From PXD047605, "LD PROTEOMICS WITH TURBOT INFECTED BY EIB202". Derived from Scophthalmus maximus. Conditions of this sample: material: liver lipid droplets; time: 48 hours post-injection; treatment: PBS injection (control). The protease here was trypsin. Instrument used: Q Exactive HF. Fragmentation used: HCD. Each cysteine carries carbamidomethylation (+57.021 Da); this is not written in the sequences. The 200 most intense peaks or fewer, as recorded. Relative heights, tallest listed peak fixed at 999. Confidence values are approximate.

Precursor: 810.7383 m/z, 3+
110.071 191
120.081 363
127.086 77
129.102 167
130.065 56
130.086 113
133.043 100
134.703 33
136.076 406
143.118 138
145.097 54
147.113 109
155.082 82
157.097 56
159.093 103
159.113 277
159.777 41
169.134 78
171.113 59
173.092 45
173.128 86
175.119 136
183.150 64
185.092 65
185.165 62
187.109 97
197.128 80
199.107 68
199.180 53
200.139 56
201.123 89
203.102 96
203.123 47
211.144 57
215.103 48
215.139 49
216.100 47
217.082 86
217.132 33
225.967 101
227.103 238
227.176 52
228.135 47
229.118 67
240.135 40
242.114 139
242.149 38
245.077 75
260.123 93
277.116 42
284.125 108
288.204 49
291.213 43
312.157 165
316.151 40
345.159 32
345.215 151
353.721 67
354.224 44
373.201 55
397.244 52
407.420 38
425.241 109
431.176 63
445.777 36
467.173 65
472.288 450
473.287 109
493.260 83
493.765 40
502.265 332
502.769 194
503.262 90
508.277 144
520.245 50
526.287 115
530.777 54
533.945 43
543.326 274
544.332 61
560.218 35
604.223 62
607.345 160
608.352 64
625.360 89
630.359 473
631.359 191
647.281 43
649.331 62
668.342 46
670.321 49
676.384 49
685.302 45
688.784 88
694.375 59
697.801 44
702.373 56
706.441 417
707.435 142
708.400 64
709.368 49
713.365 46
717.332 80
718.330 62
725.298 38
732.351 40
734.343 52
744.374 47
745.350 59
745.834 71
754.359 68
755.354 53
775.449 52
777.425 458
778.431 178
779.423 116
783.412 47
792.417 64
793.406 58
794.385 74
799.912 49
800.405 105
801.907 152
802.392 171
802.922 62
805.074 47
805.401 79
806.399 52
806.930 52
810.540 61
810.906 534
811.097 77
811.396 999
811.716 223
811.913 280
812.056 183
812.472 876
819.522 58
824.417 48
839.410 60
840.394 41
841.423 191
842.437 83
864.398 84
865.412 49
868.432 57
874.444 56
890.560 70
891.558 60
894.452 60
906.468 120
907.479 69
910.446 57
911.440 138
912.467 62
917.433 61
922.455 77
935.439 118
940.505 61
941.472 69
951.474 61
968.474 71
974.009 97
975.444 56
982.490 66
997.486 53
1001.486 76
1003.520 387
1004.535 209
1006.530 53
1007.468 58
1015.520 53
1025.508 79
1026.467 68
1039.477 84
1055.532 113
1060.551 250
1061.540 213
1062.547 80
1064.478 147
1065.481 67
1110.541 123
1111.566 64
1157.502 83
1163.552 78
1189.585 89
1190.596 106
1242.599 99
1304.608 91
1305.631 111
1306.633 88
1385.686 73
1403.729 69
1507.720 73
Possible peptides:
* SVPVDLTVTDVDEGPEFSAPTVR (confidence 99%)
Mods: none | Elemental formula: C106H168N26O39 | Matched intensity: 27% | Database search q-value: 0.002 | Peptide ends: one end was not made by the enzyme
Fragment assignments:
630.359,y_6
777.425,y_7
472.288,y_4
1003.520,y_9
120.081,immonium F
502.265,y_9²⁺
159.113,a_2
543.326,y_5
1060.551,y_10
502.769,y_9²⁺ iso1
631.359,y_6 iso1
778.431,y_7 iso1
312.157,int PVD
175.119,y_1
906.468,y_8
526.287,int PVDLT
473.287,y_4 iso1
425.241,int PVDL
284.125,int EGP
1190.596,y_11 iso1
187.109,b_2
1304.608,y_12
1189.585,y_11
625.360,int PVDLTV
493.260,y_9-H2O²⁺
907.479,y_8 iso1
431.176,int TDVD
544.332,y_5 iso1
694.375,b_7-H2O
910.446,y_17²⁺
530.777,y_10²⁺
228.135,y_4-NH3²⁺
493.765,y_9-H2O²⁺ iso1
316.151,int VTD